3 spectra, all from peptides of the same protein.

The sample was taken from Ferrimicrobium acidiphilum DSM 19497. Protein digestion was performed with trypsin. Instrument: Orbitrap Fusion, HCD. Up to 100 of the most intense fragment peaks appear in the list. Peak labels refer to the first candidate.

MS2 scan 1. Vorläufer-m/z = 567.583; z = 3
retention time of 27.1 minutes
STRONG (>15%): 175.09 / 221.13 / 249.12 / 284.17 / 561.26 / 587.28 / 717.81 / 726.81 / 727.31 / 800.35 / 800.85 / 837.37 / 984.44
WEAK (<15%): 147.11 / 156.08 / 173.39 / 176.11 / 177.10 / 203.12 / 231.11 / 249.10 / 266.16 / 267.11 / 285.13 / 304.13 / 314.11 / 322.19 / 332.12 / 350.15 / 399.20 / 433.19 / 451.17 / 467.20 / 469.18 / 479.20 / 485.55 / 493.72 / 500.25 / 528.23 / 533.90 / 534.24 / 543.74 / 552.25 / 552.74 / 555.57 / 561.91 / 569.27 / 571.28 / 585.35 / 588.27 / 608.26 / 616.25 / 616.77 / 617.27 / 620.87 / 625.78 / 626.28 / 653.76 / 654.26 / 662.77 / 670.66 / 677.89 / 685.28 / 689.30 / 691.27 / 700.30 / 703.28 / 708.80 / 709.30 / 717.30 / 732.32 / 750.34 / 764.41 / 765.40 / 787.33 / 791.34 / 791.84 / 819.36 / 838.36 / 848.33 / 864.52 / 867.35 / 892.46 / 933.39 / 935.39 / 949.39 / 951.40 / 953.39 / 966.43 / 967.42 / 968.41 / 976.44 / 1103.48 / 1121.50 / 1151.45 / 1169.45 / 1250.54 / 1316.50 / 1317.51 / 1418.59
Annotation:
mz,ion
147.11,y1 +K
284.17,y2 +H
399.20,y3 +D
500.25,y4 +T
587.28,y5 +S
750.34,y6 +Y
837.37,y7 +S
984.44,y8 +F
1121.50,y9 +H
561.26,y9++
1250.54,y10 +E
625.78,y10++
726.81,y11++ +W[+15.9949]
800.35,y12++ +F
533.90,y12+++
249.12,b2 +TF
717.30,b5 +W[+15.9949]EH
951.40,b7 +FS
266.16,y2-H2O
569.27,y5-H2O
819.36,y7-H2O
966.43,y8-H2O
967.42,y8-NH3
552.25,y9-H2O++
552.74,y9-NH3++
616.77,y10-H2O++
617.27,y10-NH3++
717.81,y11-H2O++
791.34,y12-H2O++
791.84,y12-NH3++
231.11,b2-H2O
350.15,b5-H2O++
933.39,b7-H2O
467.20,b7-H2O++
221.13,a2
689.30,a5
561.91,prec-NH3+++
249.10,int EH-H2O
267.11,int EH
285.13,int HF
304.13,int W[+15.9949]E-CO
314.11,int W[+15.9949]E-H2O
332.12,int W[+15.9949]E
451.17,int W[+15.9949]EH-H2O
469.18,int W[+15.9949]EH
616.25,int FW[+15.9949]EH
534.24,y12+++ isotope
626.28,y10++ isotope
727.31,y11++ isotope
800.85,y12++ isotope
Assignment: TFW[+15.9949]EHFSYSTDHK
ID confidence: 90%

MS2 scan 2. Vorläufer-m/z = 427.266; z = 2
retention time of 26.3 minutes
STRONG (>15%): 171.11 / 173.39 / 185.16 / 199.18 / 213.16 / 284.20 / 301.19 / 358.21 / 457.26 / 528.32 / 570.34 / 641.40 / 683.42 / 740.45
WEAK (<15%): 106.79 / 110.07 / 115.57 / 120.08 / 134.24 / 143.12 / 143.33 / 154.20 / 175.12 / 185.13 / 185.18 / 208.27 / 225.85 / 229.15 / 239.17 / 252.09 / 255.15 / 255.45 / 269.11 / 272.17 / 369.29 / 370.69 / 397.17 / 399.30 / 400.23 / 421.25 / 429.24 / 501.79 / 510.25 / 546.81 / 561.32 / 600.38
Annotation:
mz,ion
175.12,y1 +R
272.17,y2 +P
400.23,y3 +Q
457.26,y4 +G
570.34,y5 +L
683.42,y6 +L
740.45,y7 +G
171.11,b2 +IG
284.20,b3 +L
255.15,y2-NH3
143.12,a2
Assignment: IGLLGQPR
ID confidence: 99%

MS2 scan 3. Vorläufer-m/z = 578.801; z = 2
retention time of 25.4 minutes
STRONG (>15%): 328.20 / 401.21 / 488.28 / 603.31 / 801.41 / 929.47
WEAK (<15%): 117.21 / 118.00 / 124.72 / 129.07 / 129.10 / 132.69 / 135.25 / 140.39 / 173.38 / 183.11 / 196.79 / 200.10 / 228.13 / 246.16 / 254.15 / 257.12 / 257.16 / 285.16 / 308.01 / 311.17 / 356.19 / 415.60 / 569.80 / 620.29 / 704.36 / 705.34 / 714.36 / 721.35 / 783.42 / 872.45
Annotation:
mz,ion
246.16,y2 +AR
488.28,y4 +LE
603.31,y5 +D
704.36,y6 +T
801.41,y7 +P
401.21,y7++
872.45,y8 +A
929.47,y9 +G
129.07,b2 +AG
228.13,b3 +V
285.16,b4 +G
356.19,b5 +A
257.16,a4
328.20,a5
569.80,prec-H2O++
Assignment: AGVGAPTDLEAR
ID confidence: 99%

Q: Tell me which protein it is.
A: Cytochrome c oxidase subunit 1 (ctaD2, A0A0D8FS82).

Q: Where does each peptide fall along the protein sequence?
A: AGVGAPTDLEAR (9-20), TFWEHFSYSTDHK (111-123), IGLLGQPR (535-542).

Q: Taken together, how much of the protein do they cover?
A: The peptides include 33 of the 649 residues of the protein (5%).